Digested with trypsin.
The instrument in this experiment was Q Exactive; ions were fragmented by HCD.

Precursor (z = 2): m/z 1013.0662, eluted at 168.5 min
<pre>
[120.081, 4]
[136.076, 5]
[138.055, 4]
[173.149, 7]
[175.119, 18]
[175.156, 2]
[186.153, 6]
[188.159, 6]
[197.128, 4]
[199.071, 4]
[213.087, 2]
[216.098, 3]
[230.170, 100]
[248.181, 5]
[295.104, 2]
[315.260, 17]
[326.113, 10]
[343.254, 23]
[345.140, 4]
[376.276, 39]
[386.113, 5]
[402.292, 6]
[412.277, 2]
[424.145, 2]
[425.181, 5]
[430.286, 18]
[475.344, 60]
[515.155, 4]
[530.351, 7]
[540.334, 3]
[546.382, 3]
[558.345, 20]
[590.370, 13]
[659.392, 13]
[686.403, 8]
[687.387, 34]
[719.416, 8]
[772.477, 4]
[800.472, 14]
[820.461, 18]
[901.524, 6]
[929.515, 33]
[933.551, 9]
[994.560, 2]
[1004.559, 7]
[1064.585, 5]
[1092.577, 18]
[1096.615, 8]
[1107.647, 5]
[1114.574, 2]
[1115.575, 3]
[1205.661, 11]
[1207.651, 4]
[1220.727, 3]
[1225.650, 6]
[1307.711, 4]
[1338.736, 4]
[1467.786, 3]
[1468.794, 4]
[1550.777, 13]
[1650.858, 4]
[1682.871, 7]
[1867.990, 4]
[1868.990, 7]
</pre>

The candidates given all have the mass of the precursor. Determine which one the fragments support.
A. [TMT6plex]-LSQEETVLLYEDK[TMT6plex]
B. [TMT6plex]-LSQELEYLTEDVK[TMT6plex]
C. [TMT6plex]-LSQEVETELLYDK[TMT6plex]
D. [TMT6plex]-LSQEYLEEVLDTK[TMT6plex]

B: [TMT6plex]-LSQELEYLTEDVK[TMT6plex]. Matched b and y fragment ions: 8 for A, 20 for B, 8 for C and 10 for D.

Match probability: 99%
Peak annotations: 136.08 is imm. Y, 216.10 is internal-SQ, 230.17 is intact tag, 315.26 is a1, 343.25 is b1, 345.14 is internal-SQE, 376.28 is y1, 402.29 is a2, 412.28 is b2-H2O, 430.29 is b2, 475.34 is y2, 530.35 is a3, 540.33 is b3-H2O, 558.35 is b3, 590.37 is y3, 659.39 is a4, 687.39 is b4, 719.42 is y4, 772.48 is a5, 800.47 is b5, 820.46 is y5, 901.52 is a6, 929.52 is b6, 933.55 is y6, 1064.59 is a7, 1092.58 is b7, 1096.62 is y7, 1205.66 is b8, 1207.65 is y8-H2O, 1225.65 is y8, 1338.74 is y9, 1467.79 is y10, 1468.79 is y10+i, 1550.78 is b11, 1682.87 is y12